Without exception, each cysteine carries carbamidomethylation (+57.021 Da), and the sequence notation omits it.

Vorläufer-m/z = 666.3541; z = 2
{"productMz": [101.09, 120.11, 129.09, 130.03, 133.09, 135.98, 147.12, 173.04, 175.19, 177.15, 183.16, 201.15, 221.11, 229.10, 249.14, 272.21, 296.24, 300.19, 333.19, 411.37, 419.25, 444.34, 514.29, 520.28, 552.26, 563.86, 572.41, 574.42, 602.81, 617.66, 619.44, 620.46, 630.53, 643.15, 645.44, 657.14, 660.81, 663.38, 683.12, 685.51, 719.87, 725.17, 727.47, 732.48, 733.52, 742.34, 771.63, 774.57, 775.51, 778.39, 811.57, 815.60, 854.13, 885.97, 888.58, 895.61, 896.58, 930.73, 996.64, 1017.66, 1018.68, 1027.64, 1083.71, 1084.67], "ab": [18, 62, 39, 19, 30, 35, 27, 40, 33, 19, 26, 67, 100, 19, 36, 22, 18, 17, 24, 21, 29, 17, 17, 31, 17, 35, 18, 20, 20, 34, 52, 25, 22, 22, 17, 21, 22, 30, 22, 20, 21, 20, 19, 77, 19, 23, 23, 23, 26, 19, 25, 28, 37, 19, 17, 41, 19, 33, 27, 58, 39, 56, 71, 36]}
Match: TFSTYLVTFPR
Estimated probability: 99%
Mods: none; Calculated mass: 1330.6921 Da; Precursor error: +1.1 ppm; Matched intensity: 37%; Bonds covered: 8 of 10; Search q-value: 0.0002; Source protein: Cysteine repeat modular protein B (TGRH88_015880, A0A7J6KC99); Location: 1321-1331
Annotated peaks:
- Imm-F, 120.11
- Imm-Y, 135.98
- y1, 175.19
- a2, 221.11
- b2, 249.14
- y2, 272.21
- y3 or b4-H2O, 419.25
- y4, 520.28
- y5, 619.44
- y5 13C, 620.46
- y6, 732.48
- y6 13C, 733.52
- y7, 895.61
- y7 13C, 896.58
- y8, 996.64
- y9, 1083.71
- y9 13C, 1084.67

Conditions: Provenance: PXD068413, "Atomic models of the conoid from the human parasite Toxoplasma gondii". Sample origin: Toxoplasma gondii. Enzyme: trypsin. Spectrometer: Orbitrap Eclipse. Fragment masses are of low resolution, good to about 0.5 m/z.